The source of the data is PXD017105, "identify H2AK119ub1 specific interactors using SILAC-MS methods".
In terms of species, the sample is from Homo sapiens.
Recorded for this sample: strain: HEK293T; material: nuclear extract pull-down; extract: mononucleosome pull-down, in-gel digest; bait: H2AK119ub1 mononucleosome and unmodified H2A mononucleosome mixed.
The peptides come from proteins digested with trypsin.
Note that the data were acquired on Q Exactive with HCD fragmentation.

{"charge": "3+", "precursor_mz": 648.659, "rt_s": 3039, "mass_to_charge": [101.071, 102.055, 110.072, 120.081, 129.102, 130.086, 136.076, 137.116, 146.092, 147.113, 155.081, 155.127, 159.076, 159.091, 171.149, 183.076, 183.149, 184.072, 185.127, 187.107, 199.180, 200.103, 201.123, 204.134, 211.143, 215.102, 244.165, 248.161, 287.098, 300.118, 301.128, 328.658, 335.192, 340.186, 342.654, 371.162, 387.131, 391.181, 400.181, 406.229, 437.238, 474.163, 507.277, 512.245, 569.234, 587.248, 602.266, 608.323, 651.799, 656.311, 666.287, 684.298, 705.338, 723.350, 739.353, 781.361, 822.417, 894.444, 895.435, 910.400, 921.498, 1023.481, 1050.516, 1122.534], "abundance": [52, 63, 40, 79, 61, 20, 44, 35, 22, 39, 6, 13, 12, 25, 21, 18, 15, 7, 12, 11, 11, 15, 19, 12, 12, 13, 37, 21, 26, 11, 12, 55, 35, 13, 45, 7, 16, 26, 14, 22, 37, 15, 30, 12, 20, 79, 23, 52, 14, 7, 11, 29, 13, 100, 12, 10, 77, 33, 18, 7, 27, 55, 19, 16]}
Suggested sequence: IPC[+57.0215]ESPPLEVVDTTASTK, 95%
Theoretical neutral mass: 1942.9558 Da
Intensity explained: 58%
Source protein: Proliferation marker protein Ki-67 (MKI67, P46013)
Protein positions: 2704-2721
Protein's organism: Homo sapiens
Measured neutral mass: 1942.955 Da
Order not shown by the fragments: I1-P2, C3-S5
Ions assigned: Imm-E (102.055); y1-H2O (129.102); y1-NH3 (130.086); y1 (147.113); int(AS) (159.076); y3-H2O(2+) (159.091); a2 (183.149); int(VD-CO) (187.107); b2 (211.143); int(VD) (215.102); y2 (248.161); y3 (335.192); int(PLE) (340.186); int(PC[+57.0215]E) (387.131); y4 (406.229); int(PPLE) (437.238); int(PC[+57.0215]ES) (474.163); y5 (507.277); b5-H2O (569.234); b5 (587.248); y6 (608.323); b6-H2O (666.287); b6 (684.298); y7-H2O (705.338); y7 (723.350); b7 (781.361); y8 (822.417); b8 (894.444); y9 (921.498); b9 (1023.481); y10 (1050.516); b10 (1122.534)